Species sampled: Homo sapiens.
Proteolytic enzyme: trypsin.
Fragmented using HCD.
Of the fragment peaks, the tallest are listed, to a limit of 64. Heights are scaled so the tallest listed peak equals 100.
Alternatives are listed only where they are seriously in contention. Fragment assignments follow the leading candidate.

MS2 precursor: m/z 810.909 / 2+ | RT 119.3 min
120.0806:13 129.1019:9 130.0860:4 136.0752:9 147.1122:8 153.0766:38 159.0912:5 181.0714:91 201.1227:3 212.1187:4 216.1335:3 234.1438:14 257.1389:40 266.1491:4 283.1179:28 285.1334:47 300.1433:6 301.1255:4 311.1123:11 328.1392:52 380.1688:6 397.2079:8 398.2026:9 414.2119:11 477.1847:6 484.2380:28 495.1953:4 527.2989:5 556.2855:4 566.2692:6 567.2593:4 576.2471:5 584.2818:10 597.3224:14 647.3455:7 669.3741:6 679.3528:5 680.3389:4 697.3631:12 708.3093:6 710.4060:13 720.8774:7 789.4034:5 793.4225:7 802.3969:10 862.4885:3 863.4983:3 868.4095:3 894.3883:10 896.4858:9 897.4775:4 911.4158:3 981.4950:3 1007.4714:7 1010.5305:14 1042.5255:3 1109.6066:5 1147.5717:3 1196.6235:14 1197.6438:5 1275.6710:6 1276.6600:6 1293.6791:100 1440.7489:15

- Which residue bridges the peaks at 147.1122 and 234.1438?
  For a gap of 87.0316, the match is serine (S), with residue mass 87.0320.

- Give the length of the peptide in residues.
  Residue count: 13.

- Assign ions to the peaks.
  {"y(1)": 147.11, "y(2)": 234.14, "y(3)": 397.21, "y(4)": 484.24, "y(5)": 597.32, "y(6)": 710.41, "y(7)": 896.49, "y(8)": 1010.53, "y(10)": 1196.62, "y(11)": 1293.68, "y(11)^2": 647.35, "y(12)": 1440.75, "y(12)^2": 720.88, "b(1)": 181.07, "b(2)": 328.14, "b(7)": 911.42, "y(1)-18": 129.10, "y(1)-17": 130.09, "y(2)-18": 216.13, "y(11)-18": 1275.67, "y(11)-17": 1276.66, "b(6)-17": 708.31, "b(7)-17": 894.39, "b(8)-17": 1007.47, "a(1)": 153.08, "a(2)": 300.14, "p-17^2": 802.40, "internal IS": 201.12, "internal PSVN": 398.20, "internal NWL": 414.21, "internal NWLI": 527.30, "internal PSVNW": 584.28, "internal PSVNWL": 697.36, "imm F": 120.08, "imm Y": 136.08, "imm W": 159.09}

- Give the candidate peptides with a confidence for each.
    [+43.0058]-HFPSVNWLISYSK, probability 0.99

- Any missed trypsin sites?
  There are none.

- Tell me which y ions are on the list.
  y1, y2, y3, y4, y5, y6, y7, y8, y10, y11 and y12.

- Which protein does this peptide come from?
  V-type proton ATPase catalytic subunit A (ATP6V1A, P38606), residues 444 to 456.

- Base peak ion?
  m/z 1293.6791 is assigned as y(11), that is, the last 11 residues (PSVNWLISYSK), charge 1+.